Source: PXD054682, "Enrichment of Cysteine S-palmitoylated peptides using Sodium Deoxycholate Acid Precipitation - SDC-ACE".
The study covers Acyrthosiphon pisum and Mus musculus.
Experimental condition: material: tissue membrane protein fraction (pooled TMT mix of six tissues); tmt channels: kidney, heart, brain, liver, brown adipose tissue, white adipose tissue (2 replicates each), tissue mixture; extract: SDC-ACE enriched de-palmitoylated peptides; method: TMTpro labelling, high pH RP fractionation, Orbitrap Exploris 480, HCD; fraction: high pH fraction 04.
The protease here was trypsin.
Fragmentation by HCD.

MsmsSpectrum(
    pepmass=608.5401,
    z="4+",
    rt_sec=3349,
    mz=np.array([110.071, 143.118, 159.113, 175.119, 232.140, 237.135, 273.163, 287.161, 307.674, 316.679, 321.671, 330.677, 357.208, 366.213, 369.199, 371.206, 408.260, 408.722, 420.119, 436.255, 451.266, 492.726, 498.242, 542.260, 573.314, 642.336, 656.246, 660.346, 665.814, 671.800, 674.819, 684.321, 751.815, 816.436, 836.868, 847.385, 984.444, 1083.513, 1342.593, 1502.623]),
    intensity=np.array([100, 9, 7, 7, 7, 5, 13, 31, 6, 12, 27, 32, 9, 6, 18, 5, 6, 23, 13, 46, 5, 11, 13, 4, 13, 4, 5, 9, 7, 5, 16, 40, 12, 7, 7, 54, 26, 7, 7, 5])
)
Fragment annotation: 110.071 = Imm-H, 175.119 = y1+, 232.140 = y2+, 237.135 = int VH, 287.161 = b2++, 321.671 = b3-H2O++, 330.677 = b3++, 369.199 = y3+, 371.206 = b4-H2O++, 408.260 = a1+, 408.722 = b5++, 420.119 = int C[Carbamidomethyl]GSD, 436.255 = b1+, 492.726 = y7++, 498.242 = y4+, 542.260 = y8++, 573.314 = b2+, 642.336 = b3-H2O+, 660.346 = b3+, 665.814 = b10-H2O++, 671.800 = y11++, 674.819 = b10++, 684.321 = y5+, 751.815 = y12++, 816.436 = b5+, 836.868 = y14++, 847.385 = y6+, 984.444 = y7+, 1083.513 = y8+, 1342.593 = y11+, 1502.623 = y12+
Leading candidate: [TMTpro]-MHSVGIC[Carbamidomethyl]GSDVHYWEHGR
Certainty: firm
Mass error: +1.3 ppm; Backbone bonds with an ion: 15 of 17; From protein: Sorbitol dehydrogenase (Sord, Q64442); Protein positions: 39-56; Species: Mus musculus; Neutral mass: 2430.131 Da; Stretches of unproven order: G8-D10